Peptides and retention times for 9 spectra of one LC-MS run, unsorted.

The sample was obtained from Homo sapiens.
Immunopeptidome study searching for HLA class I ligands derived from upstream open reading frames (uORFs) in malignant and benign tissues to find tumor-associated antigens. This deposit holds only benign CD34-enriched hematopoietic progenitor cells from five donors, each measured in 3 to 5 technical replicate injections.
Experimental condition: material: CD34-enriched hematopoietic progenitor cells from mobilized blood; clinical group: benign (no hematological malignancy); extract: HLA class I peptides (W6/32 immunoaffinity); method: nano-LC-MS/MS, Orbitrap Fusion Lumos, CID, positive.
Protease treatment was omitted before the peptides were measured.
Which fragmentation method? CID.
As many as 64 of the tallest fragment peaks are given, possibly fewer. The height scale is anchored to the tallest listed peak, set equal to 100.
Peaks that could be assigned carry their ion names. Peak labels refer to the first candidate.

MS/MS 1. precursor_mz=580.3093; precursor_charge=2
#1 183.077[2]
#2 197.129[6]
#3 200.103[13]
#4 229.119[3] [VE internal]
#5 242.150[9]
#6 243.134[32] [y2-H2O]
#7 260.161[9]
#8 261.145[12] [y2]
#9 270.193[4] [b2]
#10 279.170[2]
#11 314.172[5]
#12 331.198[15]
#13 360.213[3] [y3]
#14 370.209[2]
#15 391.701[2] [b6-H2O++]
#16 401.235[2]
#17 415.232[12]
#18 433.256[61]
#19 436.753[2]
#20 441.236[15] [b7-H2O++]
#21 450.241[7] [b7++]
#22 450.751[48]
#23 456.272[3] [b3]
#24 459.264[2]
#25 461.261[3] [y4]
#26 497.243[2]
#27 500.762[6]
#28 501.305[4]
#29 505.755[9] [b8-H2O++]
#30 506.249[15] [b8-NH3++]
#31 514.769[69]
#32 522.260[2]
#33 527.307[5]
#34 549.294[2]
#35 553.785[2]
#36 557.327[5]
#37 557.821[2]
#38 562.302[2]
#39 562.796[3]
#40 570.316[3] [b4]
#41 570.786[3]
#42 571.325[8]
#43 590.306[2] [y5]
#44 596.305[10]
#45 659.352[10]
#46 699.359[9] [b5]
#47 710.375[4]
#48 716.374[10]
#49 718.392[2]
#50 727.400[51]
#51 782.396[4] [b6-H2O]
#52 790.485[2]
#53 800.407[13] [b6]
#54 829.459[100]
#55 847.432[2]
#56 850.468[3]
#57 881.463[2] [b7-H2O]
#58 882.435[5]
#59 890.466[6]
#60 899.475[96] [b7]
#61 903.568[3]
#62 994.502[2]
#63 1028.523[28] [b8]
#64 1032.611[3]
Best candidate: RLWNETVEL - 99%
Further peaks fit a co-eluting peptide: RLYPEGLAQL (2+), giving y2 260.16, y3 331.20, b3 433.26, y5 501.31, b5 659.35, b6 716.37, y7 727.40, b7 829.46, y8 890.47
Elution time: 58.7 minutes

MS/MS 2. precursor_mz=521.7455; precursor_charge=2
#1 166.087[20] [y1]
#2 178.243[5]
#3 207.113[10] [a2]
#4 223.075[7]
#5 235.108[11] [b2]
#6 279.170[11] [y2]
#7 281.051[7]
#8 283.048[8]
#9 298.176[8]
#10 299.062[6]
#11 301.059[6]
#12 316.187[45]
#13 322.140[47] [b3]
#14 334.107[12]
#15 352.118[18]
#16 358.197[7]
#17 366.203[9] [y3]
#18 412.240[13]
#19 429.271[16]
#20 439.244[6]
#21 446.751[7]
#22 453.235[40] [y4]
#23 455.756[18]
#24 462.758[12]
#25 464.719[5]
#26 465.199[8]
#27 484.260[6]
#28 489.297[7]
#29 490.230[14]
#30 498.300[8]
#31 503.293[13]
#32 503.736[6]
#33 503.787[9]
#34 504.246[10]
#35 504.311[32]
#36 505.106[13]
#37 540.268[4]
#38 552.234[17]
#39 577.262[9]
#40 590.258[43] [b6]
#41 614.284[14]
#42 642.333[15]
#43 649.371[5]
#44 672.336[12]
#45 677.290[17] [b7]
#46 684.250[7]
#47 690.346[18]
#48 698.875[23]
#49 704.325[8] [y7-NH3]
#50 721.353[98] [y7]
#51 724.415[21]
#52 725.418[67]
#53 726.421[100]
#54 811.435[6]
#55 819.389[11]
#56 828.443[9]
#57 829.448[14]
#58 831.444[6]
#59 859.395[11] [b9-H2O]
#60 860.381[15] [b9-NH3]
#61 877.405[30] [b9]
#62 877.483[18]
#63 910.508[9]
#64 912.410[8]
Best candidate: SFSPGNSSLF - 99%
Further peaks fit a co-eluting peptide: NFDLSIEGM(ox) (2+), giving y2 223.08, y3 352.12, y4 465.20, b4 490.23, y5 552.23, b5 577.26, b6 690.35, b7 819.39
Elution time: 65.7 minutes

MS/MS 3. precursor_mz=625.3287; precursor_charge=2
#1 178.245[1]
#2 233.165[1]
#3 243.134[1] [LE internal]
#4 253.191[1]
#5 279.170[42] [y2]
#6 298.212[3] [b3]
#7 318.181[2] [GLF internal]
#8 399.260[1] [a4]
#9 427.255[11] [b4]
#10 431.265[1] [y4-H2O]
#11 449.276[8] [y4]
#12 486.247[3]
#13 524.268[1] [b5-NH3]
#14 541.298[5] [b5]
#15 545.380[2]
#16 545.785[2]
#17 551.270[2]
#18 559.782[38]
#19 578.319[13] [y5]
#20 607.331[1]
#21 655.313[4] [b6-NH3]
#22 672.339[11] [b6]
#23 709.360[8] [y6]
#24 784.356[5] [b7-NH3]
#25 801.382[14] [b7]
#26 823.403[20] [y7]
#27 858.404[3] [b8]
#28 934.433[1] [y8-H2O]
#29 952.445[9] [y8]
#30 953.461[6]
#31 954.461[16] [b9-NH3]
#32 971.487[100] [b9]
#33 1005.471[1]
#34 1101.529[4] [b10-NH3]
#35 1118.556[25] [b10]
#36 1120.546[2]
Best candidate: ALLENMEGLFL - 99%
Elution time: 103.0 minutes

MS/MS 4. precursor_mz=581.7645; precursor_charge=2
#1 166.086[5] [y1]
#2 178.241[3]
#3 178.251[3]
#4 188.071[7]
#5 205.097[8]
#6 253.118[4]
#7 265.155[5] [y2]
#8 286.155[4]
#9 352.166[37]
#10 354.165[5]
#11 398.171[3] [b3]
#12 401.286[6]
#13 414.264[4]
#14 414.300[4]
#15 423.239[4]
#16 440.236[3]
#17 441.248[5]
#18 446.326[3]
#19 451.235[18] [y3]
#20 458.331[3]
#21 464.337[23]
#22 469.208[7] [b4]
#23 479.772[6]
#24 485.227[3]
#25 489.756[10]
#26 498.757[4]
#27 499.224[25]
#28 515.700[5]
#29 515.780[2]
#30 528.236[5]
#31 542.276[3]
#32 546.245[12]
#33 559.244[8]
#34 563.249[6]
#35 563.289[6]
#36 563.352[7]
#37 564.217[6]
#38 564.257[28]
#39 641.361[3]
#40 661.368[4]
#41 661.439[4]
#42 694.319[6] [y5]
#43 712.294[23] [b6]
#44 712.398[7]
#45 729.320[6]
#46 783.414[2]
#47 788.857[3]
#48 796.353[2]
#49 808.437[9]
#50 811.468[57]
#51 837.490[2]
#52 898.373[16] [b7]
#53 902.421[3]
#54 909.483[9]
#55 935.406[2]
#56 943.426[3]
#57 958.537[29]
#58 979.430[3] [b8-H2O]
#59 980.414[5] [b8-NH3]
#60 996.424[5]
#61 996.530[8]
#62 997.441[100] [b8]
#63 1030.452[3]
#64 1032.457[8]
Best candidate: YYAADQWVF - 99%
Further peaks fit a co-eluting peptide: RYLDLFTSF (2+), giving y2 253.12, y3 354.17, b5 661.37, b6 808.44, b7 909.48
Elution time: 80.6 minutes

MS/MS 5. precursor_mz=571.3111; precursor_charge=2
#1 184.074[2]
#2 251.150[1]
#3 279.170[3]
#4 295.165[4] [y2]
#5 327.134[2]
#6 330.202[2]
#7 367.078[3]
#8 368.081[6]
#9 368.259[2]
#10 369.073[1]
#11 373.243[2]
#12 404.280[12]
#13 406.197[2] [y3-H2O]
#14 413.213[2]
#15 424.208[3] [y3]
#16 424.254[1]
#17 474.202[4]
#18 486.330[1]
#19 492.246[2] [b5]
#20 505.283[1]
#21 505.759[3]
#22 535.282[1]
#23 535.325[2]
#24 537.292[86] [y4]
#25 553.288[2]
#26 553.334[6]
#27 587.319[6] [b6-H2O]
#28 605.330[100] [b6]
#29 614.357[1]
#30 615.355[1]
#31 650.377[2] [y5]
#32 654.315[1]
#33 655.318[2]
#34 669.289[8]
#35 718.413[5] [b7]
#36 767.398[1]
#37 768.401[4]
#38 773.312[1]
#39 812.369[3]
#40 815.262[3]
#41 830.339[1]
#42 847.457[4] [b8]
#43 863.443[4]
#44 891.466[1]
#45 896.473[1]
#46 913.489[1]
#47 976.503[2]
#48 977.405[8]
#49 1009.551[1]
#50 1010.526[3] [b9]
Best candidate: VYSAAILEYL - 99%
Further peaks fit a co-eluting peptide: YYFPDSGFF (2+), giving b2 327.13, b3 474.20, y6 669.29, b6 773.31, b7 830.34, b8 977.41
Elution time: 91.3 minutes

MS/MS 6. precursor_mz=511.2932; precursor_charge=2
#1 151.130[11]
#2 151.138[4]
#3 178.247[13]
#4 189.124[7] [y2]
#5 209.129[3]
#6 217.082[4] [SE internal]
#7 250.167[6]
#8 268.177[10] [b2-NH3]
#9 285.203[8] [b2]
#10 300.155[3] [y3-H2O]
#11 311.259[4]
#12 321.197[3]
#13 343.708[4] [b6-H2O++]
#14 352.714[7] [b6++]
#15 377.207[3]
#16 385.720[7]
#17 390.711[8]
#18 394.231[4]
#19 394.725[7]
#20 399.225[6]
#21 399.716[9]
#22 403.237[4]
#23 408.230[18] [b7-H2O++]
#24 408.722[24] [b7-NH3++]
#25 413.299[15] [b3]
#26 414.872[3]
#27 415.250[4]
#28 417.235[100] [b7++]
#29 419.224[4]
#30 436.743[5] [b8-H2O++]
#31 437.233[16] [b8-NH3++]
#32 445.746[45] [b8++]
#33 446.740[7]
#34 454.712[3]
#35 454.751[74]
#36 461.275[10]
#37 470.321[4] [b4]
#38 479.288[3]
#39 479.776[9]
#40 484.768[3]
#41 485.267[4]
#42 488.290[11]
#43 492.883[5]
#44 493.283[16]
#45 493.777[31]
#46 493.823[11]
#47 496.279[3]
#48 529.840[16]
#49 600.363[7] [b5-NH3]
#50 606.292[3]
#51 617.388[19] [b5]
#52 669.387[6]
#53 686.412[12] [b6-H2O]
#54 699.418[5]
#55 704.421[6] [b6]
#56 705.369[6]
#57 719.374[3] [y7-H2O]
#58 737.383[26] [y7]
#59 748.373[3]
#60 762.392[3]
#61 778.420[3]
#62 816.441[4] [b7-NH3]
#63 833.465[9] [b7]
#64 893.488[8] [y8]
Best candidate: KRKGFSEGL - 99%
Elution time: 14.8 minutes

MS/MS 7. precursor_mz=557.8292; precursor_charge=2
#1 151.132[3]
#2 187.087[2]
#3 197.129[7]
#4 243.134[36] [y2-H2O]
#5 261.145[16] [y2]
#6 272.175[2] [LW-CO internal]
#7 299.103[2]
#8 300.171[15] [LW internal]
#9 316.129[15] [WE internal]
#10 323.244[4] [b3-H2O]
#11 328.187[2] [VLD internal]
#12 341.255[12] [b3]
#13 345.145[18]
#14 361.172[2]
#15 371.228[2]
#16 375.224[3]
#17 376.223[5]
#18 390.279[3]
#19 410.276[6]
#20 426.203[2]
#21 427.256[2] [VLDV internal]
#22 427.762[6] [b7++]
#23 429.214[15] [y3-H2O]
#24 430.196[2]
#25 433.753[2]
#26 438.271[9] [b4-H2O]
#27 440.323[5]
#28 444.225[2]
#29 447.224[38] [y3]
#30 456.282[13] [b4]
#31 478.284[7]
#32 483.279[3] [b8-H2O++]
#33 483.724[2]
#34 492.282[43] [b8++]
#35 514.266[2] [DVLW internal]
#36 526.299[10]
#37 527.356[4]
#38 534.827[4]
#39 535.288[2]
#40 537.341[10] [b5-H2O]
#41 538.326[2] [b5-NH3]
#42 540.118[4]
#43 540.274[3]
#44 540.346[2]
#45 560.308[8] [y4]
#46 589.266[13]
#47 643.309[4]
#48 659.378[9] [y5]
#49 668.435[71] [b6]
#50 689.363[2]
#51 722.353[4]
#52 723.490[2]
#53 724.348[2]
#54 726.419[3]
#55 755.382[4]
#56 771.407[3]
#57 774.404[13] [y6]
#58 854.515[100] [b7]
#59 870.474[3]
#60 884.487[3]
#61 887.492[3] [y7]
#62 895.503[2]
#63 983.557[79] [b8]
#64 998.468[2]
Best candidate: KVLDVLWEL - 99%
Elution time: 83.3 minutes

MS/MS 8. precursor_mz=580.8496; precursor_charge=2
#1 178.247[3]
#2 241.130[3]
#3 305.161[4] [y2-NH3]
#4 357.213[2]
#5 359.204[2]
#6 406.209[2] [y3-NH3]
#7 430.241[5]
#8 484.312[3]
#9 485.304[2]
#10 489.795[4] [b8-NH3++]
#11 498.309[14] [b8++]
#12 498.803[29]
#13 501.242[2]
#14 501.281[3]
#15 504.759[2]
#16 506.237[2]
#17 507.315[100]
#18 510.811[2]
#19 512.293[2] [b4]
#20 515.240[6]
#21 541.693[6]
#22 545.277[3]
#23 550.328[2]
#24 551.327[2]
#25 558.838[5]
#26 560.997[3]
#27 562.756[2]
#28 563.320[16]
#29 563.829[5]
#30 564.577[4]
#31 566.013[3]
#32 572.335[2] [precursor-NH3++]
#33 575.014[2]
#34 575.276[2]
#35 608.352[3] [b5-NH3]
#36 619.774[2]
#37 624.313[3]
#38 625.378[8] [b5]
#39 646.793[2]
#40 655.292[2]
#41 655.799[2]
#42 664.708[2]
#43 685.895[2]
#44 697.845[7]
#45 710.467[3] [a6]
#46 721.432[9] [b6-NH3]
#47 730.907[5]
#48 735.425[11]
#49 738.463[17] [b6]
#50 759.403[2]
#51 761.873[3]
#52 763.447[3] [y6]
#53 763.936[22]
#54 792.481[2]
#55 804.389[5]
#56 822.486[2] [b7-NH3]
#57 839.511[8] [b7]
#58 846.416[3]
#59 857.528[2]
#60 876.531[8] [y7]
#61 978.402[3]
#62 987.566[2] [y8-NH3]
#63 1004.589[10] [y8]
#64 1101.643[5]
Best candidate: RQLNLITRF - 99%
Elution time: 45.3 minutes

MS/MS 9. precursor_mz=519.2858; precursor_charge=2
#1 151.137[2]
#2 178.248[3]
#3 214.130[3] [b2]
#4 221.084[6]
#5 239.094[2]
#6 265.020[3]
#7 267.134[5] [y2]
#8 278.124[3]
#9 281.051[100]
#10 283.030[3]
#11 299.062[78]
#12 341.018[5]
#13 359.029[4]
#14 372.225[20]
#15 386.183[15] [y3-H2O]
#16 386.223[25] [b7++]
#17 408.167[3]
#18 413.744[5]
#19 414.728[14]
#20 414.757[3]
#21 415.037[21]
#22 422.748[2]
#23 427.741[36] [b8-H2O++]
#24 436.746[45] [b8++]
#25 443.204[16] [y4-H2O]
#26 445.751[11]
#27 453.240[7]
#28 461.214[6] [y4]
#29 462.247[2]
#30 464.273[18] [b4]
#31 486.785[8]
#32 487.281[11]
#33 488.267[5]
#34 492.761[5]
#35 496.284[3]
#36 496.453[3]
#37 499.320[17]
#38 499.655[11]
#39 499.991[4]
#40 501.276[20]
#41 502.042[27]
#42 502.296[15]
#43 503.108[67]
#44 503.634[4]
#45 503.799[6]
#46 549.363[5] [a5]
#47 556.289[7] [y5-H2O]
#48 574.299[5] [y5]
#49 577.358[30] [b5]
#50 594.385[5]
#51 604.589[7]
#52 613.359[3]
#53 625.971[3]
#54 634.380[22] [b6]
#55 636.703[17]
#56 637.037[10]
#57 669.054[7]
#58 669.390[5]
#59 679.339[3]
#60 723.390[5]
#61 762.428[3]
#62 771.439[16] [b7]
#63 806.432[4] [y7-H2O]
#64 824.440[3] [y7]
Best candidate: GRLHLGHTF - 99%
Elution time: 23.8 minutes